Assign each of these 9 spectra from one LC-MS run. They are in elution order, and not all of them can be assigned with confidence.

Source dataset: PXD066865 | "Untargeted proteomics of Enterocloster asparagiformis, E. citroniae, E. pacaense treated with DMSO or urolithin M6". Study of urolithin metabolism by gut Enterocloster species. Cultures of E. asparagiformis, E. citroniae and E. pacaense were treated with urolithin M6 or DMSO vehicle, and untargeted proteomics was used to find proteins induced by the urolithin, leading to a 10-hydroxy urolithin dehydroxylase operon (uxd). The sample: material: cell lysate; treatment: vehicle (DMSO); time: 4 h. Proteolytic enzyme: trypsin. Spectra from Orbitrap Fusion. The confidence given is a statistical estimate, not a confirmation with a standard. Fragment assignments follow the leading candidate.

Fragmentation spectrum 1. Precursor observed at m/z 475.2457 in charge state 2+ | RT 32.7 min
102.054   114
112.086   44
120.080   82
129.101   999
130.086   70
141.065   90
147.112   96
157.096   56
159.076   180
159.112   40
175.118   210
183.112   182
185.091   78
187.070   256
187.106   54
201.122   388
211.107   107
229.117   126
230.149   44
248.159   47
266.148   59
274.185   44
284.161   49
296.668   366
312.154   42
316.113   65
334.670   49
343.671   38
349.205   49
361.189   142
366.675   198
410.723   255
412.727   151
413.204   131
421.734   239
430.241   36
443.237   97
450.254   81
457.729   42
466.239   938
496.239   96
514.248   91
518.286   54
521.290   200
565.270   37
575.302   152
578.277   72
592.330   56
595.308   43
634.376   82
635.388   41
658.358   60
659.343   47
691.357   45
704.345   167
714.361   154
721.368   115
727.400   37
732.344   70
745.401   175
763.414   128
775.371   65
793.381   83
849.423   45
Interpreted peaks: imm(E) = 102.054; y1-H2O = 129.101; y1-NH3 = 130.086; y1 = 147.112; a2 = 159.076; b2 = 187.070; y2-H2O = 230.149; y2 = 248.159; b3 = 316.113; y3 = 349.205; y4 = 450.254; precursor-H2O++ = 466.239; y5 = 521.290; y6 = 634.376; y7-H2O = 745.401; y7 = 763.414
Top candidate: GEEIATTTK [secure]
Modified residues: none
Formula: C39H68N10O17
Theoretical neutral mass: 948.4764 Da
Matched intensity: 42%
Cleavages seen: 7 of 8
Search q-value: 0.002
Protein match: Ribosomal RNA small subunit methyltransferase H (rsmH, C0CYF0)
Species: [Clostridium] asparagiforme

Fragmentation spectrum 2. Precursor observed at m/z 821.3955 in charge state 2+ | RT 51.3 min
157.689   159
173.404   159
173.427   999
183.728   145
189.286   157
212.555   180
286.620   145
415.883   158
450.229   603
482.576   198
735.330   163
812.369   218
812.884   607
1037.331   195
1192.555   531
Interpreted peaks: y4 = 450.229; precursor-NH3++ = 812.884; b11 = 1192.555
Top candidate: ASFTNRTEGIDTSSR [uncertain]

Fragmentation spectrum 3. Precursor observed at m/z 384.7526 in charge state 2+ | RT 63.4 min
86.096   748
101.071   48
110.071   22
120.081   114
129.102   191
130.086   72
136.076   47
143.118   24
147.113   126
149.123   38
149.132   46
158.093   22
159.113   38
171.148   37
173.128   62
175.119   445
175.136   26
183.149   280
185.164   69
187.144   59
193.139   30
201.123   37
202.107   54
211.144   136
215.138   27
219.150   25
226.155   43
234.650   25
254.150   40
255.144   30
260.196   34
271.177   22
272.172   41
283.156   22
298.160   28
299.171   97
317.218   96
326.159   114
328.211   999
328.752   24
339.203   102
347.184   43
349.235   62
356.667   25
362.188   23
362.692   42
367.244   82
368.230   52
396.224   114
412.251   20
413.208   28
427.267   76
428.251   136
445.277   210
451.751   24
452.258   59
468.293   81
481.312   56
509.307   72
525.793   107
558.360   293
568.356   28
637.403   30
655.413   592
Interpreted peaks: imm(L/I) = 86.096; imm(Q) = 101.071; y1-H2O = 129.102; y1-NH3 = 130.086; y1 = 147.113; a2 = 183.149; b2 = 211.144; y2 = 260.196; internal-IQG = 299.171; y3 = 317.218; y6++ = 328.211; internal-PIQ = 339.203; internal-PIQG = 396.224; y4-H2O = 427.267; y4-NH3 = 428.251; y4 = 445.277; a5 = 481.312; b5 = 509.307; y5 = 558.360; y6 = 655.413
Top candidate: IPIQGLK [probable]
Modified residues: none
Formula: C36H65N9O9
Theoretical neutral mass: 767.4905 Da
Matched intensity: 66%
Cleavages seen: 6 of 6
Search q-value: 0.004
Protein match: Glycine--tRNA ligase (glyQS, A0A3E2VQ31)
Species: Enterocloster citroniae

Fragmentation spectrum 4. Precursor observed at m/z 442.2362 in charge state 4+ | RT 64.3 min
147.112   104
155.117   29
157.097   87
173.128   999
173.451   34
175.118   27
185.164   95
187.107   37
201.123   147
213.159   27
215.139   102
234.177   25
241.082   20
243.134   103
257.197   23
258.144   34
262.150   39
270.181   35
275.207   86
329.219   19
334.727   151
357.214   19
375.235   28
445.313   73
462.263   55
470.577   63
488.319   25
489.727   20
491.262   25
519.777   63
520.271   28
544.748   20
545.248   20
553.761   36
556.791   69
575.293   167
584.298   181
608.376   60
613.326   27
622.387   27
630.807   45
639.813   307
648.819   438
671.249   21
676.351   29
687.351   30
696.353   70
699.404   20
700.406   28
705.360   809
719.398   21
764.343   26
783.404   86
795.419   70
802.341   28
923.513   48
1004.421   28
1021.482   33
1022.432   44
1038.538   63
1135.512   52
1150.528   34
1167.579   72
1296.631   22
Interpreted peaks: no assignments
Top candidate: unknown

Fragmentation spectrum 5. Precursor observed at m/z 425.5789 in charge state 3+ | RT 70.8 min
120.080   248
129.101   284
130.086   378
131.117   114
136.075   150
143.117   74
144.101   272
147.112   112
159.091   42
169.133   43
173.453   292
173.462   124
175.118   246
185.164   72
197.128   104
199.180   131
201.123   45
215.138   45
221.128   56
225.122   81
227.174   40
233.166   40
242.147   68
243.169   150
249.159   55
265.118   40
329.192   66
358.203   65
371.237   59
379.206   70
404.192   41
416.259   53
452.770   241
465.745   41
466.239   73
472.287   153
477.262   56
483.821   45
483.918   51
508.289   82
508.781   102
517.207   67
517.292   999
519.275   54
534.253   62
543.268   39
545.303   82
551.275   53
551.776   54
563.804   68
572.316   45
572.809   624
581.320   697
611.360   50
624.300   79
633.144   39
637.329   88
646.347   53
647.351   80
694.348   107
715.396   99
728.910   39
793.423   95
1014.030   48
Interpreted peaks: imm(Y) = 136.075; y1 = 175.118; internal-LS = 201.123; b2-NH3 = 225.122; b2 = 242.147; y3-NH3 = 358.203; y6++ = 371.237; y7++ = 452.770; y4 = 472.287; y8-H2O++ = 508.289; y8-NH3++ = 508.781; y8++ = 517.292; b4 = 534.253; y9-H2O++ = 572.316; y9-NH3++ = 572.809; y9++ = 581.320; y5-NH3 = 611.360
Top candidate: LQEYLRPLSR [secure]
Modified residues: none
Formula: C57H95N17O16
Theoretical neutral mass: 1273.7143 Da
Matched intensity: 46%
Cleavages seen: 6 of 9
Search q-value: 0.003
Protein match: ATP/maltotriose-dependent transcriptional regulator MalT (ABID13_005446, A0ABV2G675)
Species: Enterocloster citroniae

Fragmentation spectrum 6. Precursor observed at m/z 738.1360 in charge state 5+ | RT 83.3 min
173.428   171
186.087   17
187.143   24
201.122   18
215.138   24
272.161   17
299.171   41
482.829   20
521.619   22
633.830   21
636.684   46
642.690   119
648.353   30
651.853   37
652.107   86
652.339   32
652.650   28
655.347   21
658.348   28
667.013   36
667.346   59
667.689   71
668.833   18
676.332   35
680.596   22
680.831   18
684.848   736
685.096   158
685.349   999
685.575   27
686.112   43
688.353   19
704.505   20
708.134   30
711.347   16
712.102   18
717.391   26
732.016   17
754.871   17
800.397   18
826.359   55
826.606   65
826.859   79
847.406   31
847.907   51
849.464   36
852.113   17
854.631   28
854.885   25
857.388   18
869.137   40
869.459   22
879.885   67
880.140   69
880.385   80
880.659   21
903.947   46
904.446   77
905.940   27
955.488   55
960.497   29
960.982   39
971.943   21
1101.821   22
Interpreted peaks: no assignments
Top candidate: unknown

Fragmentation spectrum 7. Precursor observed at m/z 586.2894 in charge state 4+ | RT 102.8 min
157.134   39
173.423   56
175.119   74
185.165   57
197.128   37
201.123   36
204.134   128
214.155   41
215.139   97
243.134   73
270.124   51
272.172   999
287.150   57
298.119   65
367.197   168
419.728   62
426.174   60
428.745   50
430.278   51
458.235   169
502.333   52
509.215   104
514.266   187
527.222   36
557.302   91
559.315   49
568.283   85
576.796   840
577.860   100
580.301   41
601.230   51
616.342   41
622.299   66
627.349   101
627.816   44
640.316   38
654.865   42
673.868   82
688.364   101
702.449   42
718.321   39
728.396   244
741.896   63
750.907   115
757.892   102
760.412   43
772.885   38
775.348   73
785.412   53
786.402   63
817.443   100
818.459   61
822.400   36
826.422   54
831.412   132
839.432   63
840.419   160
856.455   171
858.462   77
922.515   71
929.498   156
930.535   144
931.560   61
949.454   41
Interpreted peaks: no assignments
Top candidate: unidentified

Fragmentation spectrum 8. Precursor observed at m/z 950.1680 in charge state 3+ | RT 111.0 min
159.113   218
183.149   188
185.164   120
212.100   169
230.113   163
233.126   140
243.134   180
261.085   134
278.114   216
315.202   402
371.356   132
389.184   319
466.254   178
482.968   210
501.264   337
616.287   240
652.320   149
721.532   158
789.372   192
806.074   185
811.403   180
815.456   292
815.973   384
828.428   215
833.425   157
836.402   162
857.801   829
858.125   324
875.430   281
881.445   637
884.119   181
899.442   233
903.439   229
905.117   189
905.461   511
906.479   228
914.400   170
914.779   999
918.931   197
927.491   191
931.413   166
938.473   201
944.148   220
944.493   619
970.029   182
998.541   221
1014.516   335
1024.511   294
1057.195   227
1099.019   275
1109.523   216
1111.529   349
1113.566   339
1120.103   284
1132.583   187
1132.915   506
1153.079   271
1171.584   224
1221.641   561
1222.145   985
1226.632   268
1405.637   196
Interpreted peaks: no assignments
Top candidate: no peptide assigned

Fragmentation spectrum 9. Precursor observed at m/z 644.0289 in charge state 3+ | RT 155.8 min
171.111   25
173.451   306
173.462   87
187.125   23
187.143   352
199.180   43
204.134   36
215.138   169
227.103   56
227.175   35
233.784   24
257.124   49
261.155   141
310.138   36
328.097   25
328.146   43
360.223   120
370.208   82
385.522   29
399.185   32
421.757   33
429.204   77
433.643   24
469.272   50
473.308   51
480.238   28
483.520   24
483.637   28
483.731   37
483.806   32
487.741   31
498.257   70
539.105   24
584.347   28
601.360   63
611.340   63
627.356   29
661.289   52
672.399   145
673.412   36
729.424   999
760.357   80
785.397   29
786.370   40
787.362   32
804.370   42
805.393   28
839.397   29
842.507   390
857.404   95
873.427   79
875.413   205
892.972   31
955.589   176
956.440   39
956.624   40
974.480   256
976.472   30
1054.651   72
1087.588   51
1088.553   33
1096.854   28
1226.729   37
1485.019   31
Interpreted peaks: no assignments
Top candidate: unidentified
Seems to contain ions of: TLFDPETAVILGAQIVGGK (3+, m/z 643.69): y2 = 204.134; b2 = 215.138; y3 = 261.155; y4 = 360.223; y5 = 473.308; y7 = 672.399; y8 = 729.424; y9 = 842.507; b8 = 875.413; y10 = 955.589; b9 = 974.480